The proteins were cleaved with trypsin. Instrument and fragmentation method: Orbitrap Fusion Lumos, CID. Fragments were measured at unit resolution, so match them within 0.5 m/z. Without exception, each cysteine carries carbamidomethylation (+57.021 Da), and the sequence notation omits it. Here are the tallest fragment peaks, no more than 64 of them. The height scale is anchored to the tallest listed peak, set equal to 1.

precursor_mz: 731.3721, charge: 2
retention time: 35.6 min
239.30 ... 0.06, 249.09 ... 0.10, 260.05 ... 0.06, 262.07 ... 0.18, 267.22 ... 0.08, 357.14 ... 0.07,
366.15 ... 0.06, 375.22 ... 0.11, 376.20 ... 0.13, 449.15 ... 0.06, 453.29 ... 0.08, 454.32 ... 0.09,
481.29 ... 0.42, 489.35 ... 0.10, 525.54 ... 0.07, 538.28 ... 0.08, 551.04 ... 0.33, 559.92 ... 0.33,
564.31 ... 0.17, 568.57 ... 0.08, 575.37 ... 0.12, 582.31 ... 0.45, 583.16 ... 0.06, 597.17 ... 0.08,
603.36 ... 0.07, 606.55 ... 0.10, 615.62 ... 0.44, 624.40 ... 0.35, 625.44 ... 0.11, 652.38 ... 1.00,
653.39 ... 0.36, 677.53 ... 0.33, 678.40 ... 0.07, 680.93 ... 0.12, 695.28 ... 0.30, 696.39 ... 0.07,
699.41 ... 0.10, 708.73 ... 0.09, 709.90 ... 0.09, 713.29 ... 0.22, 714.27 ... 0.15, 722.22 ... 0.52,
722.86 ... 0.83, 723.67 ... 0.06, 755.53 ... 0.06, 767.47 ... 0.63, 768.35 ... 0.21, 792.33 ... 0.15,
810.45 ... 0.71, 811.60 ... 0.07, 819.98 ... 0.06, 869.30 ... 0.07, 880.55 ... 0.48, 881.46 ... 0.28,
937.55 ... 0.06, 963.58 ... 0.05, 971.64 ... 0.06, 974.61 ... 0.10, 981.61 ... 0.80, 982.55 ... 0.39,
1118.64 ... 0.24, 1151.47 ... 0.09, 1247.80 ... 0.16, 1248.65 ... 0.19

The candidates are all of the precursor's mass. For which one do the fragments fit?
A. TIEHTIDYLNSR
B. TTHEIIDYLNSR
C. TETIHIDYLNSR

(A)
Matched b and y ions stand at 16 for A, 10 for B and 10 for C.

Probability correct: 99%
Ion assignments:
- 652.38: y5
- 981.61: y8
- 810.45: b7
- 767.47: y6
- 722.22: p-H2O²⁺
- 880.55: y7
- 582.31: b5
- 481.29: b4
- 982.55: y8 iso1
- 653.39: y5 iso1
- 624.40: y10²⁺
- 559.92: y9²⁺
- 695.28: b6
- 881.46: y7 iso1
- 1118.64: y9
- 768.35: y6 iso1
- 262.07: y2
- 564.31: b5-H2O
- 1247.80: y10
- 376.20: y3
- 680.93: y11²⁺
- 375.22: y6-H2O²⁺
- 489.35: y4
- 453.29: a4
- 696.39: b6 iso1
- 811.60: b7 iso1
- 583.16: b5 iso1
- 963.58: y8-H2O